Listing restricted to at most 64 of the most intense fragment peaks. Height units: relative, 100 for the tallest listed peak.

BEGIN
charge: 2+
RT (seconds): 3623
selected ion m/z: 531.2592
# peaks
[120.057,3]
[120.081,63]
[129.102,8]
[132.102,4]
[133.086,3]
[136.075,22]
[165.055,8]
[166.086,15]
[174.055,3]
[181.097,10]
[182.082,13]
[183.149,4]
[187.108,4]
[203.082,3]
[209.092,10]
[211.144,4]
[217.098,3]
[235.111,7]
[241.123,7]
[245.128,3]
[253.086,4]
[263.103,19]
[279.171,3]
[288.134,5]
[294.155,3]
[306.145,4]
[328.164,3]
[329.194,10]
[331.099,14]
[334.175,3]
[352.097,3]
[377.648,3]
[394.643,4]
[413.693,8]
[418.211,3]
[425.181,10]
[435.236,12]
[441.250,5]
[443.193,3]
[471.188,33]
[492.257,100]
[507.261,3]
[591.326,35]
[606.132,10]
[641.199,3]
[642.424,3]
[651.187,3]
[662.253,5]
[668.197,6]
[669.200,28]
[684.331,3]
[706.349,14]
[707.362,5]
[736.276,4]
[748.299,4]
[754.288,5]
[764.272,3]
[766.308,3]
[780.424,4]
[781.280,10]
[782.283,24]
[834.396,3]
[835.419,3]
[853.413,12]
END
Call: (pyro)-QPFDVGPRY
Probability: 0.99
Other candidates: nothing close
Precursor error: +5.7 ppm
Explained intensity: 56%
Bonds covered: 6 of 8
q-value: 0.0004
Protein's organism: Homo sapiens
Measured neutral mass: 1060.504 Da
Order taken from the database: Q1-P2, P7-R8
Identified fragments: 492.257 is y4+; 120.081 is F immonium; 591.326 is y5+; 471.188 is b4+; 136.075 is Y immonium; 263.103 is int FD; 706.349 is y6+; 182.082 is y1+; 853.413 is y7+; 435.236 is y3+; 209.092 is b2+; 181.097 is a2+; 328.164 is a3+; 245.128 is int PF; 835.419 is y7-H2O+; 418.211 is y3-NH3+; 443.193 is a4+

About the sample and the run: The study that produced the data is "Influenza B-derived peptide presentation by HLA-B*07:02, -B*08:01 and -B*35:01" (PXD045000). organism=Homo sapiens. Recorded for this sample: strain: C1R.B*35:01; material: B-lymphoblastoid cells; genotype: transfected with HLA-B*35:01; treatment: uninfected; extract: HLA class I peptides immunopurified with W6/32 antibody; fraction: pool 6. The spectra come from peptides that were not subjected to protease digestion. Data were collected on Q Exactive.